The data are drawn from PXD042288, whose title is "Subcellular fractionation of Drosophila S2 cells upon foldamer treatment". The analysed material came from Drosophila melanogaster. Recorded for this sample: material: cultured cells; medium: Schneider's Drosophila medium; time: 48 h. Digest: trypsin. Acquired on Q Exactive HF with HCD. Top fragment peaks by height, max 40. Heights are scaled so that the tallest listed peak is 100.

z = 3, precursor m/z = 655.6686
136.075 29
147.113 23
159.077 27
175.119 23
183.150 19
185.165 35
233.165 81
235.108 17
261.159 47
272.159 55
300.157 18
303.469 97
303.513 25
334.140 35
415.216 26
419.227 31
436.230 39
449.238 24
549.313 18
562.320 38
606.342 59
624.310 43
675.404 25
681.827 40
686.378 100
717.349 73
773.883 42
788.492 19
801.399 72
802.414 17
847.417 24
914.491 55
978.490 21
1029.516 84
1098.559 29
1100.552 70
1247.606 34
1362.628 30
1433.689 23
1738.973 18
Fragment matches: {"y1 +R": 175.119, "y3 +NF": 436.230, "y4 +I": 549.313, "y5 +H": 686.378, "y6 +D": 801.399, "y7 +L": 914.491, "y8 +D": 1029.516, "y9 +A": 1100.552, "y10 +F": 1247.606, "y10²⁺": 624.310, "y11 +D": 1362.628, "y11²⁺": 681.827, "y12 +A": 1433.689, "y12²⁺": 717.349, "y13²⁺ +L": 773.883, "y14²⁺ +F": 847.417, "b2 +SA": 159.077, "b3 +I": 272.159, "b4 +F": 419.227, "y7-NH3²⁺": 449.238, "internal-IF-CO": 233.165, "internal-IF": 261.159, "internal-LAD": 300.157, "internal-ADF": 334.140}
Assignment: SAIFLADFADLDHINFR, probability 99%
Chemical formula: C91H133N23O26
Error: +2.4 ppm
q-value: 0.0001
Measured neutral mass: 1963.984 Da